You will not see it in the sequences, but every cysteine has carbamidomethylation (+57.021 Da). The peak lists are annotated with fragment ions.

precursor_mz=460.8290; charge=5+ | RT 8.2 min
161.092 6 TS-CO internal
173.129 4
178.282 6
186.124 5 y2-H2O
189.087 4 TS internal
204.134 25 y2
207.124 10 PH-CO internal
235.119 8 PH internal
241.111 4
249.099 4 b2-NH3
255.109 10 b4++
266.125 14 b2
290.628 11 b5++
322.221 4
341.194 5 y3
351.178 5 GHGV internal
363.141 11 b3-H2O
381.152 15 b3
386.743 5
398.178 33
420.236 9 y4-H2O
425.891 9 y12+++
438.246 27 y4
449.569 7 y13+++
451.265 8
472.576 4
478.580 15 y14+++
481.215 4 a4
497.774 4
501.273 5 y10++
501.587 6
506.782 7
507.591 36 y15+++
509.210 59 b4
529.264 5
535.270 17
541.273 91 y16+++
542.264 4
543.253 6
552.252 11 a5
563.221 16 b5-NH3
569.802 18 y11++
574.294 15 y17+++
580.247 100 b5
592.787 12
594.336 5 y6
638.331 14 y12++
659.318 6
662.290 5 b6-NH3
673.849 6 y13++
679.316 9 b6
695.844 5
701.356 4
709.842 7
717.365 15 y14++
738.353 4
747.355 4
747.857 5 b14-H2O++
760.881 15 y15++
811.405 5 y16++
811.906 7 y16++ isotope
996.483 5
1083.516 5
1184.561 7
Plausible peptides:
1. HQDQAVTSSAHHRGGHGVPHGK	0.99
Molecular formula: C95H146N38O30 | Monoisotopic mass: 2299.1067 Da | Precursor error: +0.8 ppm | Matched intensity: 78% | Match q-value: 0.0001 | Taxon: Homo sapiens | Measured neutral mass: 2299.109 Da

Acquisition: Organisms in this study: Homo sapiens and Mus musculus. The study asks how the dioxygenase JMJD5 acts on its targets and identifies arginine hydroxylation of ISY1, which then inhibits PRMT6. These runs analyse ISY1 in the presence of wild-type or catalytically dead JMJD5, in triplicate, presumably to detect the JMJD5-dependent hydroxylation. Proteolytic enzyme: trypsin. Instrument used: Orbitrap Fusion Lumos. Fragmentation used: HCD.